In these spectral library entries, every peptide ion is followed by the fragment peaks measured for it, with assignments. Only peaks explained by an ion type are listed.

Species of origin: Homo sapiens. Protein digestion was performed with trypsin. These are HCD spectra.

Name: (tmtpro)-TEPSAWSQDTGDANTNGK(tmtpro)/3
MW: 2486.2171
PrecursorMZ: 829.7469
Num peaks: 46
159.08 4 SA internal
159.09 65 imm W
186.09 3 AN internal
188.10 3 SQ-CO internal
199.07 4 DT-H2O internal
216.10 20 SQ internal
217.08 7 DT internal
244.09 6 QD internal
274.10 7 DTG internal
305.22 10 cleaved tag
331.12 12 SQD internal
345.14 3 QDT internal
389.13 4 DTGD internal
406.26 12 b1
432.17 3 SQDT internal
451.32 16 y1
507.30 6 a2
508.34 46 y2
517.20 4 WSQD internal
535.31 57 b2
605.36 7 y3-NH3
622.38 39 y3
632.36 3 b3
691.39 4 a4
701.38 11 b4-H2O
706.40 5 y4-NH3
719.39 31 b4
723.43 28 y4
762.43 20 a5
772.42 13 b5-H2O
790.43 100 b5
819.46 6 y5-H2O
820.45 11 y5-NH3
837.48 21 y5
891.49 7 y6-NH3
908.51 10 y6
948.51 17 a6
976.51 34 b6
1023.54 4 y7
1045.53 8 b7-H2O
1063.54 19 b7
1080.56 10 y8
1164.59 4 y9-NH3
1181.61 4 y9
1191.60 5 b8
1306.62 7 b9
Probability: 0.99

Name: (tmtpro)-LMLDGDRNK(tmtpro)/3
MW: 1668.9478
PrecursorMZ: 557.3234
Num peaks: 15
305.22 36 cleaved tag
361.24 26 y3²⁺
390.30 15 a1
418.30 45 b1
447.26 100 y5²⁺
451.32 31 y1
549.34 41 b2
553.30 7 b7²⁺
565.36 22 y2
662.42 14 b3
704.44 7 y3-NH3
777.45 52 b4
893.51 11 y5
949.49 15 b6
1252.66 11 y8
Probability: 0.99

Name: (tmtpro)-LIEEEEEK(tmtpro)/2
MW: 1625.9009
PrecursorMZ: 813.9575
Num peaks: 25
259.09 8 EE internal
305.21 71 cleaved tag
390.30 44 a1
418.30 100 b1
451.32 99 y1
503.39 7 a2
531.38 65 b2
562.35 9 y2-H2O
580.36 37 y2
660.43 59 b3
691.39 6 y3-H2O
709.41 28 y3
789.46 36 b4
804.95 8 precursor-H2O²⁺
820.44 10 y4-H2O
838.45 24 y4
890.51 7 a5
918.51 56 b5
949.47 9 y5-H2O
967.49 30 y5
1047.56 38 b6
1096.53 29 y6
1148.60 9 a7
1176.60 31 b7
1209.62 32 y7
Probability: 0.90
Competing matches: (tmtpro)-LLEEEEEK(tmtpro), probability 0.05